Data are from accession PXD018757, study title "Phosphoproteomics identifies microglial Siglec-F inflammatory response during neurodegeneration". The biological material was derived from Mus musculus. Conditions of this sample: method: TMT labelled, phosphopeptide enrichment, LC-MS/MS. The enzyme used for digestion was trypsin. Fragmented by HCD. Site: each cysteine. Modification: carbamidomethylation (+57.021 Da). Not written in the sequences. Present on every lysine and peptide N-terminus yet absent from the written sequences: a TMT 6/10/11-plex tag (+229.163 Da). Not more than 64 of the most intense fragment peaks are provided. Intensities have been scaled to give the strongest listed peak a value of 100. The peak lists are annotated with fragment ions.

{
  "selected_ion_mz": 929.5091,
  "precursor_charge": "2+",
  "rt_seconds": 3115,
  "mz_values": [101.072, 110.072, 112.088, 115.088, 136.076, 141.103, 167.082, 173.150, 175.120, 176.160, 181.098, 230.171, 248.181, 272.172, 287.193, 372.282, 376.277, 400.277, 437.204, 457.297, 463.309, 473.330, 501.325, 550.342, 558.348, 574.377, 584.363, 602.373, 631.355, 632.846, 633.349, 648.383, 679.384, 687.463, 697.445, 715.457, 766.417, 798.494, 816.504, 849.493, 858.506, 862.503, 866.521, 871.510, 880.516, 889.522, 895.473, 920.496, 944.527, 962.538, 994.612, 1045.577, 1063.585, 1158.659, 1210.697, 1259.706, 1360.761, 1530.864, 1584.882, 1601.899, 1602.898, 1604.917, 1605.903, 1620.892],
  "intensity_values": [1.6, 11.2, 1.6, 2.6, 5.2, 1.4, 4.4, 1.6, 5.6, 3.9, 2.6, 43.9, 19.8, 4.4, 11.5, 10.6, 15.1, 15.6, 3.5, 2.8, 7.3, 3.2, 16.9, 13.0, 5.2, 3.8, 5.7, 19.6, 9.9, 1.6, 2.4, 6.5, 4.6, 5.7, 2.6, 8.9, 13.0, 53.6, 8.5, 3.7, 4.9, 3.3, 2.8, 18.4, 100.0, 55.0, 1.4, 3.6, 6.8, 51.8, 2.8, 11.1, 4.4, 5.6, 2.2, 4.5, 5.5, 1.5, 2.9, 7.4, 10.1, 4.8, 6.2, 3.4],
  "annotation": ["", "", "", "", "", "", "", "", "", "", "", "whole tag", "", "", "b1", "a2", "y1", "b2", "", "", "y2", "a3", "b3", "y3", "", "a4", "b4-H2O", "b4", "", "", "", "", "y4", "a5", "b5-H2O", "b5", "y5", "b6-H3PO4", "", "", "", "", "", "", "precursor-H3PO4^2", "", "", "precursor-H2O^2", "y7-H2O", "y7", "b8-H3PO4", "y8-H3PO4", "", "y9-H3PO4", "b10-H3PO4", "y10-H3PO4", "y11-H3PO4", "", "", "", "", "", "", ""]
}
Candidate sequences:
1) GLTTLT(ph)PVSESSK (firm)
Molecular formula: C72[13C]8H139N16[15N]2O29P; Calculated mass: 1856.9902 Da; Protein: Sodium- and chloride-dependent creatine transporter 1 (Slc6a8, Q8VBW1); Location: 615-627; Species: Mus musculus; Precursor neutral mass: 1857.004 Da; Order taken from the database: P7-V8